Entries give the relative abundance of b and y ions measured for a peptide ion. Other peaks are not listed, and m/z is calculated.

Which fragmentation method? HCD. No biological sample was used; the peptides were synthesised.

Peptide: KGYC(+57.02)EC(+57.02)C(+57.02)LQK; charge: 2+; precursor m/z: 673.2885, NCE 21
```text
> 147.113 38 y1
> 186.124 8 b2
> 275.171 26 y2
> 349.187 7 b3
> 479.664 7 b7^2+
> 600.236 10 b9^2+
> 609.241 13 y9^2+
> 638.260 13 b5
> 708.317 13 y5
> 837.359 8 y6
> 958.322 14 b7
> 997.390 14 y7
> 1071.406 58 b8
> 1199.464 67 b9
> 1217.475 100 y9
```

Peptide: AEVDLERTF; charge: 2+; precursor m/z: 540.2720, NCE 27
```text
> 166.086 5 y1
> 201.087 86 b2
> 267.134 4 y2
> 300.155 10 b3
> 333.184 2 y5^2+
> 415.182 7 b4
> 423.235 11 y3
> 440.232 11 y7^2+
> 528.266 2 b5
> 552.278 33 y4
> 665.362 41 y5
> 780.389 100 y6
> 813.410 5 b7
> 879.457 96 y7
> 914.458 3 b8
> 1008.500 3 y8
```

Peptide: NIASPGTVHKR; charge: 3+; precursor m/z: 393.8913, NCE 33
```text
> 175.119 51 y1
> 220.640 9 y3^2+
> 228.134 9 b2
> 303.214 18 y2
> 349.209 16 y6^2+
> 397.735 100 y7^2+
> 440.273 29 y3
> 441.251 14 y8^2+
> 539.341 23 y4
> 640.389 14 y5
> 697.410 58 y6
> 794.463 30 y7
```

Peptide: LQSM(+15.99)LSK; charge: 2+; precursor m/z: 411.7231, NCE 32
```text
> 147.113 23 y1
> 234.145 44 y2
> 242.150 28 b2
> 329.182 4 b3
> 347.229 30 y3
> 494.264 6 y4
> 581.296 100 y5
> 709.355 39 y6
```

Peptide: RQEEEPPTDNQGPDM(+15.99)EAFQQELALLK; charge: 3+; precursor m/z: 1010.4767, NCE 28
```text
> 147.113 12 y1
> 260.197 13 y2
> 373.281 13 y3
> 414.210 4 b3
> 444.318 14 y4
> 543.252 11 b4
> 557.402 8 y5
> 662.792 4 b11^2+
> 672.295 100 b5
> 686.445 10 y6
> 691.303 4 b12^2+
> 769.348 11 b6
> 814.503 11 y7
> 824.916 13 y14^2+
> 853.427 13 y15^2+
> 917.456 4 y16^2+
> 942.562 13 y8
> 967.448 13 b8
> 970.900 4 b17^2+
> 974.478 5 y17^2+
> 1082.475 26 b9
> 1089.630 18 y9
> 1131.041 3 y20^2+
> 1160.667 19 y10
> 1172.493 4 b20^2+
> 1179.568 20 y21^2+
> 1196.518 11 b10
> 1289.710 8 y11
> 1308.610 4 y23^2+
> 1324.576 22 b11
> 1381.598 19 b12
> 1436.745 7 y12
> 1551.772 4 y13
> 1705.847 4 y15
```